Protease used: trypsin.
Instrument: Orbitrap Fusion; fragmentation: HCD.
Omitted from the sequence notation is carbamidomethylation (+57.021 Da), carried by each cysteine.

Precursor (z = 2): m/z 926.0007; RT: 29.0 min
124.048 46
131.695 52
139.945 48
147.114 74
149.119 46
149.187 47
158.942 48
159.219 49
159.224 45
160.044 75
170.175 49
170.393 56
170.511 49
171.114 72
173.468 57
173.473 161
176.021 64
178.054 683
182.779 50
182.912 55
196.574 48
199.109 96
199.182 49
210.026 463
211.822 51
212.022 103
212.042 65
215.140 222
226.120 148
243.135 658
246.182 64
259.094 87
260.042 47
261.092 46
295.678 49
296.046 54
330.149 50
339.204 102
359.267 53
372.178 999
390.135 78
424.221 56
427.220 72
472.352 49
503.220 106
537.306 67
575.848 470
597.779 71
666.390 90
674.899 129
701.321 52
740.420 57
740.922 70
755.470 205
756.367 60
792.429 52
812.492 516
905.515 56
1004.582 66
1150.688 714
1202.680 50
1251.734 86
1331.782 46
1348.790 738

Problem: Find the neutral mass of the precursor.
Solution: First m/z − 1.00728, then × 2: 1849.987 Da.

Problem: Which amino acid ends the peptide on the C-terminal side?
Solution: Lysine (K)

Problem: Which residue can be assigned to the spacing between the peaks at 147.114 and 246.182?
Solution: The step is 99.068; valine (V) has residue mass 99.068 and matches it.

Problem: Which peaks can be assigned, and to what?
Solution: y1 at 147.114 | y2 at 246.182 | y3 at 359.267 | y4 at 472.352 | y7 at 755.470 | y8 at 812.492 | y11 at 1150.688 | y11^2+ at 575.848 | y12 at 1251.734 | y13 at 1348.790 | y13^2+ at 674.899 | y14^2+ at 740.420 | b2 at 243.135 | b3 at 372.178 | b4 at 503.220 | b6 at 701.321 | y13-17^2+ at 666.390 | a2 at 215.140 | int IG at 171.114 | int PT at 199.109 | int PQ at 226.120 | int EE at 259.094 | int EM at 261.092 | int MPT at 330.149 | int PQI at 339.204 | int EEM at 390.135 | int PTPQ at 424.221 | int PTPQI at 537.306 | y14^2+ M+1 at 740.922

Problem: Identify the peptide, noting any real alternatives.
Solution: IEEMPTPQIGPGELLVK
Reliability: high, 99%